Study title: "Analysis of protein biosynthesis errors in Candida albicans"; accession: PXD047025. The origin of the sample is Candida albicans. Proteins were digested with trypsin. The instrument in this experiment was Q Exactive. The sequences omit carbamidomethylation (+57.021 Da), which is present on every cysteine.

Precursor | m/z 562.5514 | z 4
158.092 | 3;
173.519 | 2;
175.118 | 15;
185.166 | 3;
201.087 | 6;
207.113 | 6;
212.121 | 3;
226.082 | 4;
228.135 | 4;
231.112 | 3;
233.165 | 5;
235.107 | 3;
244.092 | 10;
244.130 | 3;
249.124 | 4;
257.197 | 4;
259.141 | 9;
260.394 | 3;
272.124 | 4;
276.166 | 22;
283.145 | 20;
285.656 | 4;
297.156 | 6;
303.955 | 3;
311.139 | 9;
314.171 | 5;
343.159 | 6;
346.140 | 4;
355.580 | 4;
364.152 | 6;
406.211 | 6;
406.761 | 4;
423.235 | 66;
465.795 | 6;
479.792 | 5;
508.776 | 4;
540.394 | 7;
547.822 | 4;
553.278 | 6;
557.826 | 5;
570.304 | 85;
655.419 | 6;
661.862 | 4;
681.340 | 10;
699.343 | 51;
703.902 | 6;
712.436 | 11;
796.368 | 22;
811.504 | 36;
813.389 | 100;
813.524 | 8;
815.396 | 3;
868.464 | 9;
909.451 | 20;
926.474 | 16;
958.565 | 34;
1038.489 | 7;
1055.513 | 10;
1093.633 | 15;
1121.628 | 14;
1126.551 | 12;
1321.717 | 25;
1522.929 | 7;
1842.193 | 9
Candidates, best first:
1. KKLVADGVFYAELNEFFTR [99%]
Mods: none
Chemical formula: C106H159N25O29
Bonds covered: 14 of 18
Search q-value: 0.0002
Source protein: Small ribosomal subunit protein uS3 (RPS3, A0A1D8PSV5)
Protein positions: 10-28
Organism: Candida albicans
Measured neutral mass: 2246.176 Da
Residues the ladder does not order: L3-D6
Assignments: 158.092 y1-NH3; 175.118 y1; 201.087 internal AE; 207.113 internal YA-CO; 212.121 y3^2+; 226.082 internal NE-H2O; 228.135 internal LN; 231.112 internal FT-H2O; 235.107 internal YA; 244.092 internal NE; 249.124 internal FT; 257.197 b2; 259.141 y2-NH3; 272.124 internal DGV; 276.166 y2; 283.145 internal FY-CO; 285.656 y4^2+; 311.139 internal FY; 314.171 internal AEL; 343.159 internal VADG; 346.140 internal YAE-H2O; 364.152 internal YAE; 406.211 y3-NH3; 423.235 y3; 479.792 b9^2+; 553.278 y4-NH3; 570.304 y4; 655.419 b6; 681.340 y5-H2O; 699.343 y5; 712.436 b7; 796.368 y6-NH3; 811.504 b8; 813.389 y6; 909.451 y7-NH3; 926.474 y7; 958.565 b9; 1038.489 y8-NH3; 1055.513 y8; 1121.628 b10; 1126.551 y9; 1321.717 b12